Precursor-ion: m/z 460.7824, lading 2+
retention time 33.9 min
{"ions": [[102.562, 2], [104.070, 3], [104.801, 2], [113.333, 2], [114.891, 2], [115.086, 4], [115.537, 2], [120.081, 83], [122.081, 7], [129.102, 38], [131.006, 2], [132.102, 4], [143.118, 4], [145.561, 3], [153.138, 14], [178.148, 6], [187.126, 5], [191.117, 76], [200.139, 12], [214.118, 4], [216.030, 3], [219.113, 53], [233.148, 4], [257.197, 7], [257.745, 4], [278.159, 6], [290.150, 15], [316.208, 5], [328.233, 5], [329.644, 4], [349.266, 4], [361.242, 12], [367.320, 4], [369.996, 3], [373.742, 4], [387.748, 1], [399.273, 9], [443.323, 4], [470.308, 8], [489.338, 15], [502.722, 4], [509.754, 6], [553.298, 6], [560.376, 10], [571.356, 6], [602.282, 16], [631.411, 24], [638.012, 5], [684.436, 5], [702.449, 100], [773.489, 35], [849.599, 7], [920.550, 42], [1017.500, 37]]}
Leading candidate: FAAAAKKTL
Chance of being right: 99%
Modifications: none | Formula: C43H73N11O11 | Calculated mass: 919.5491 Da | Error: +1.2 ppm | Bond coverage: 8 of 8 | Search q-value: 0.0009 | Protein match: NADH dehydrogenase [ubiquinone] 1 alpha subcomplex assembly factor 8 (NDUFAF8, A1L188) | Taxon: Homo sapiens | Residues whose order the peaks leave open: none
Assigned peaks:
- immonium F, 120.081
- y1, 132.102
- a2, 191.117
- int AK, 200.139
- int AAA, 214.118
- b2, 219.113
- y2, 233.148
- int KK, 257.197
- b3, 290.150
- y6^2+, 316.208
- int AKK, 328.233
- y3, 361.242
- int AAKK, 399.273
- y4, 489.338
- y5, 560.376
- y6, 631.411
- y7-H2O, 684.436
- y7, 702.449
- y8, 773.489
- precursor, 920.550

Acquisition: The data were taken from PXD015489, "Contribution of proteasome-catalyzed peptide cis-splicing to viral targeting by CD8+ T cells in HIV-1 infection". This one is from Homo sapiens. Sample conditions: strain: CD4.221 HLA-C*03:03 transfectant; material: B cell line cells; treatment: HIV-1 NL4-3 infection; extract: HLA class I-bound peptides (W6/32 immunoprecipitation). These are peptides measured without any protease digest. Which instrument? Orbitrap Fusion Lumos.